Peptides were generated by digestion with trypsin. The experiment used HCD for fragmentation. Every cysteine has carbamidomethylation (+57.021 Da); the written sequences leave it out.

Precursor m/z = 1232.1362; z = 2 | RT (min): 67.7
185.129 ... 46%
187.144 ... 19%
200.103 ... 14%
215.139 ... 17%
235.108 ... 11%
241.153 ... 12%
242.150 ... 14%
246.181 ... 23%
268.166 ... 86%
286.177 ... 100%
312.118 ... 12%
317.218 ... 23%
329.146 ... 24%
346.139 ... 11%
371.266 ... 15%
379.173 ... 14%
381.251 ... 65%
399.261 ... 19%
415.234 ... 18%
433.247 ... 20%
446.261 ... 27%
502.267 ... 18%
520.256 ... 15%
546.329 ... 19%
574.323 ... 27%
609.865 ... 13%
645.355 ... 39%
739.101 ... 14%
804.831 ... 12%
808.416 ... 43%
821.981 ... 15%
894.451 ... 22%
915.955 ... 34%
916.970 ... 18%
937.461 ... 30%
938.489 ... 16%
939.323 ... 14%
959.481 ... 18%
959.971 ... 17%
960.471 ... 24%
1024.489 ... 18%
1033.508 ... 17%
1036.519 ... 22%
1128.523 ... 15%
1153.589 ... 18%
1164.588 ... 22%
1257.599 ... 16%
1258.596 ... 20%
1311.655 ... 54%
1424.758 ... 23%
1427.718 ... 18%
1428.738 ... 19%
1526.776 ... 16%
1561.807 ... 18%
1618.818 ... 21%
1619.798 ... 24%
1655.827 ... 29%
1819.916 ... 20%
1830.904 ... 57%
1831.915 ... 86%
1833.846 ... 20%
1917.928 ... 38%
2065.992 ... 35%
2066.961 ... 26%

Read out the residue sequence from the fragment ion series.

The precursor is at m/z 1232.1362, its charge is 2+, and its neutral mass is 2462.258 Da.

y series, read from the C-terminus, starting from water plus a proton (19.018):
y2 246.181: +227.163 = a gap (could be K + V, in either order)
y3 317.218: +71.037 = A
y4 446.261: +129.043 = E
y5 574.323: +128.062 = Q
y6 645.355: +71.032 = A
y7 808.416: +163.061 = Y
y8 937.461: +129.045 = E
y9 1036.519: +99.058 = V
y10 1164.588: +128.069 = Q
y11 1311.655: +147.067 = F
y12 1424.758: +113.103 = L/I
y13 1561.807: +137.049 = H
y14 1618.818: +57.011 = G
y16 1830.904: +212.086 = a gap (could be D + P, in either order)
y17 1917.928: +87.024 = S
Intact peptide (MH+) less the final y ion: 545.34 = a gap, not read here

The b ladder begins at 1.007 (a proton) and is read from the N-terminus:
b2 185.129: +184.122 = a gap (could be A + L/I, in either order)
b3 286.177: +101.048 = T
b4 399.261: +113.084 = L/I
b5 546.329: +147.068 = F
b(n) 1427.718: +881.389 = a gap, not read here
b(n) 1655.827: +228.109 = a gap (could be D + L/I, or E + V, or M + P, in either order)

What the steps support is [184.122 Da]TLFS[212.086 Da]GHLFQVEYAQEA[227.163 Da]; they leave the rest open. L = Leu or Ile.

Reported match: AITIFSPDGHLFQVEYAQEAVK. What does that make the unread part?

AI weighs 184.121, for the gap of 184.122.
PD weighs 212.080, for the gap of 212.086.
VK weighs 227.163, for the gap of 227.163.
Whole peptide: calculated 2462.248 Da, measured 2462.258.

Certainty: very strong
Annotated peaks: 246.181 = y2 | 317.218 = y3 | 446.261 = y4 | 574.323 = y5 | 645.355 = y6 | 808.416 = y7 | 937.461 = y8 | 1036.519 = y9 | 1164.588 = y10 | 1311.655 = y11 | 1424.758 = y12 | 1561.807 = y13 | 1618.818 = y14 | 1830.904 = y16 | 915.955 = y16²⁺ | 1917.928 = y17 | 959.481 = y17²⁺ | 185.129 = b2 | 286.177 = b3 | 399.261 = b4 | 546.329 = b5 | 1427.718 = b13 | 1655.827 = b15 | 1024.489 = y18-NH3²⁺ | 268.166 = b3-H2O | 381.251 = b4-H2O | 371.266 = a4 | 187.144 = int IT-CO | 200.103 = int AQ | 215.139 = int IT | 235.108 = int FS | 329.146 = int AQE | 1831.915 = y16+i